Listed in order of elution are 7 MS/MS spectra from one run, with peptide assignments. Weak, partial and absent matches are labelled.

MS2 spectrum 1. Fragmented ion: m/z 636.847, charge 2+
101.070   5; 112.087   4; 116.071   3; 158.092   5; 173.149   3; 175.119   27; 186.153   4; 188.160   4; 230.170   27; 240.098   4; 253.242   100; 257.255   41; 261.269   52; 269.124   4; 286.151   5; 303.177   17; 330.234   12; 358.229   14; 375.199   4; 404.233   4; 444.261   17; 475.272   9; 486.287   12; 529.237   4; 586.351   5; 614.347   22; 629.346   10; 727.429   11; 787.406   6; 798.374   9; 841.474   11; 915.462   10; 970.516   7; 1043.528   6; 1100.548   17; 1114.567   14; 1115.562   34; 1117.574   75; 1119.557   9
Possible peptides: {"(+229.16)-QQVQQEQR": 0.75}
Peak labels: 101.070 immonium Q, 112.087 immonium R-NH3, 158.092 y1-NH3, 175.119 y1, 230.170 whole tag, 286.151 y2-NH3, 303.177 y2, 330.234 a1, 358.229 b1, 486.287 b2, 787.406 y6, 841.474 b5, 915.462 y7, 970.516 b6

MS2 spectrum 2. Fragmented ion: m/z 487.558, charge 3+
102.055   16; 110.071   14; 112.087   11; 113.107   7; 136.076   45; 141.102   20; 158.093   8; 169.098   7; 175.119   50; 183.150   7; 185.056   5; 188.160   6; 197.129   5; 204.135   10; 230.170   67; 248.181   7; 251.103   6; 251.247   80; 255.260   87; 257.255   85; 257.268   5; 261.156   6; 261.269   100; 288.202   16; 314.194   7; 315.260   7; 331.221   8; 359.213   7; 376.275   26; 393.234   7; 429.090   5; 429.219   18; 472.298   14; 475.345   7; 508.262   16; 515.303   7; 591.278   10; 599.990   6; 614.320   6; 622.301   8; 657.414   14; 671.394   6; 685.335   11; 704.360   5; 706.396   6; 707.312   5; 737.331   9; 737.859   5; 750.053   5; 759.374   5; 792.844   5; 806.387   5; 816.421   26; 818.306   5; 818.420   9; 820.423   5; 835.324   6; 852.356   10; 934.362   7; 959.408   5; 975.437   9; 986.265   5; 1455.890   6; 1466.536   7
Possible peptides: {"(+229.16)-YDNDDYDRR": 0.95}
Matched intensity: 27%
Peak labels: 112.087 immonium R-NH3, 136.076 immonium Y, 158.093 y1-NH3, 175.119 y1, 230.170 whole tag, 314.194 y2-NH3, 331.221 y2, 393.234 b1, 429.219 y3-NH3, 508.262 b2, 622.301 b3, 707.312 y5-NH3, 737.331 b4, 835.324 b5-NH3, 852.356 b5

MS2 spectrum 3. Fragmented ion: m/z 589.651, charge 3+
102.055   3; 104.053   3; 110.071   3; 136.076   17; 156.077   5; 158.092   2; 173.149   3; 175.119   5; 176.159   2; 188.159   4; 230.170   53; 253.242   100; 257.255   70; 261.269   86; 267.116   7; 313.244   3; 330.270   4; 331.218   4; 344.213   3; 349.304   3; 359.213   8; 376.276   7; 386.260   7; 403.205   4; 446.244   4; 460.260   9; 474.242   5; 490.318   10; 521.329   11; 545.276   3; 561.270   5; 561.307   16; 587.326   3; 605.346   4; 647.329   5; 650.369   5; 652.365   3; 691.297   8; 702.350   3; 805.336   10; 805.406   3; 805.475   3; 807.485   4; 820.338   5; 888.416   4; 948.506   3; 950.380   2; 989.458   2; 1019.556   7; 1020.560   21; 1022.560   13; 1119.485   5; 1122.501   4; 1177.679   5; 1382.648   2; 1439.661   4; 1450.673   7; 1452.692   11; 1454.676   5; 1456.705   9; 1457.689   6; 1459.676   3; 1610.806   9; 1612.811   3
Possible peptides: {"(+229.16)-TDDEDK(+229.16)DNK(+229.16)": 0.90}
Matched intensity: 15%
Peak labels: 102.055 immonium E, 230.170 whole tag, 331.218 b1, 376.276 y1, 446.244 b2, 490.318 y2, 561.270 b3, 605.346 y3, 805.336 b5

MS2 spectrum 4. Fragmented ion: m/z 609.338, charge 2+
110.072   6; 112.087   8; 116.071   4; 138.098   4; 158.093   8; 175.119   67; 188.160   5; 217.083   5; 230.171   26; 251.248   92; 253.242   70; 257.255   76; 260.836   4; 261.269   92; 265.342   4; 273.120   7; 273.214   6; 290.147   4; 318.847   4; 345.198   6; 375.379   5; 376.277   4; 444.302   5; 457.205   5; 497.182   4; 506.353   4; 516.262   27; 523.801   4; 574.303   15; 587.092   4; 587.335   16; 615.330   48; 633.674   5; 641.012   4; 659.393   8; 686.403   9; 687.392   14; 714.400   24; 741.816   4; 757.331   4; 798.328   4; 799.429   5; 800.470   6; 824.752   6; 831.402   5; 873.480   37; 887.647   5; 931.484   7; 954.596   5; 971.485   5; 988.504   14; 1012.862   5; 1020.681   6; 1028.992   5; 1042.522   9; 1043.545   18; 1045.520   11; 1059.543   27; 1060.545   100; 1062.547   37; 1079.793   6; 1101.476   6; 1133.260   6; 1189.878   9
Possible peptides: {"(+229.16)-DGNVVITDR": 0.85}
Matched intensity: 28%
Peak labels: 112.087 immonium R-NH3, 158.093 y1-NH3, 175.119 y1, 230.171 whole tag, 273.120 y2-NH3, 290.147 y2, 345.198 b1, 516.262 b3, 587.335 a4, 615.330 b4, 686.403 a5, 714.400 b5, 799.429 y7-NH3, 873.480 y8

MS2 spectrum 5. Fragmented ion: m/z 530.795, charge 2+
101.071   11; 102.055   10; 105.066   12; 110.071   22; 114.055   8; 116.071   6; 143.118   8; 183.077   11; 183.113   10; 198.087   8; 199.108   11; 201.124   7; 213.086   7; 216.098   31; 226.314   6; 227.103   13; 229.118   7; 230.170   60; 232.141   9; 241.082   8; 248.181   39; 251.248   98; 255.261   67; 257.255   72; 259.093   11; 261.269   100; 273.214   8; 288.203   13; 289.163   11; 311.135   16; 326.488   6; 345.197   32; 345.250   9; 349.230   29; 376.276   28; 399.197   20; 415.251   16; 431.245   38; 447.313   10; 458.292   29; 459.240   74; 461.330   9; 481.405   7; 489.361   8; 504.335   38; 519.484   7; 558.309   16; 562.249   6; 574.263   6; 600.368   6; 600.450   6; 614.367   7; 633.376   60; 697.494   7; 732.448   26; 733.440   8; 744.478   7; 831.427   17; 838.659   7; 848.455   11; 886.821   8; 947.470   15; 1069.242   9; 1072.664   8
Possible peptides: {"(+42.01)-ASQVEGAK(+229.16)": 0.95}
Matched intensity: 21%
Peak labels: 101.071 immonium Q, 102.055 immonium E, 114.055 b1, 183.077 b2-H2O, 230.170 whole tag, 311.135 b3-H2O, 376.276 y1, 447.313 y2, 504.335 y3, 633.376 y4, 732.448 y5

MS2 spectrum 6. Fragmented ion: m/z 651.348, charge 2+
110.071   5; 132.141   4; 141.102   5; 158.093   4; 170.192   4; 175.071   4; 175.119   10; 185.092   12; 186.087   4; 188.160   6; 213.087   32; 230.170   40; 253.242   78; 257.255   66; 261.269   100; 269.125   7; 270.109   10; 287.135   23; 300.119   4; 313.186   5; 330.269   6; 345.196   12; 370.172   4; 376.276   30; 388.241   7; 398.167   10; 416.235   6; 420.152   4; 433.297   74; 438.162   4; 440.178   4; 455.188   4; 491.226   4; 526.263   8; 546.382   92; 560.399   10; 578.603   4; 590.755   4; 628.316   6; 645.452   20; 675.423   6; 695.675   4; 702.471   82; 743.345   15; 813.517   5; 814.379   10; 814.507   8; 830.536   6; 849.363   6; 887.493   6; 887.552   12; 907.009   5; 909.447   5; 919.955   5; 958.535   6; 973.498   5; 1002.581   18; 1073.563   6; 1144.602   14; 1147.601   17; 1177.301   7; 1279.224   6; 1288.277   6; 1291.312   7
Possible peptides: none found

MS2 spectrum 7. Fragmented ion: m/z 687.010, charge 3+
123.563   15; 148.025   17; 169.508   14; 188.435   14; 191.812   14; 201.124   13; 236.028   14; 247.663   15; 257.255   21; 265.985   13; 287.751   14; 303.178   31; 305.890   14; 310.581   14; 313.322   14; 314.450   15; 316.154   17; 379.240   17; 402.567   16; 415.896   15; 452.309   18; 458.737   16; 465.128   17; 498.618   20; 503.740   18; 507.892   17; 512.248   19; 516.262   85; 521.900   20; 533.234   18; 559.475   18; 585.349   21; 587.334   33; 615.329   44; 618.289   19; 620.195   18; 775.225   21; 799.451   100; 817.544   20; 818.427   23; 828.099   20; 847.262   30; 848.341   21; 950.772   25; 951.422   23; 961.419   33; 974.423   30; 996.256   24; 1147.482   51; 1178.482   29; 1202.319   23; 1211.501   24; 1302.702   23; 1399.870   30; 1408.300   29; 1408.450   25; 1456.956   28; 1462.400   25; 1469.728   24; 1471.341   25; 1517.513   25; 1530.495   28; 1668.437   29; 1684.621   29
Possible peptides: {"(+229.16)-GDNVALIGEIDDEADQR": 0.95}
Matched intensity: 27%
Peak labels: 303.178 y2, 516.262 b3, 587.334 a4, 615.329 b4, 618.289 y5, 799.451 b6, 848.341 y7, 961.419 y8, 1147.482 y10

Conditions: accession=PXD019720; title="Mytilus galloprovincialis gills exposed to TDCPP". This one is from Mytilus galloprovincialis. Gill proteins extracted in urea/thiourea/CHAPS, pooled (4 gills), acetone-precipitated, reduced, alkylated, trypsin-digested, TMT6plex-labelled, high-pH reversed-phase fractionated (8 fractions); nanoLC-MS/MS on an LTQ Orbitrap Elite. Recorded for this sample: run type: fraction series; material: gills; mixed conditions: control, solvent control (acetone) and TDCPP 10 µg/L at 7 and 28 days; extract: high pH reversed-phase peptide fraction; fraction: fraction 1. The protease here was trypsin. Spectra from LTQ Orbitrap Elite.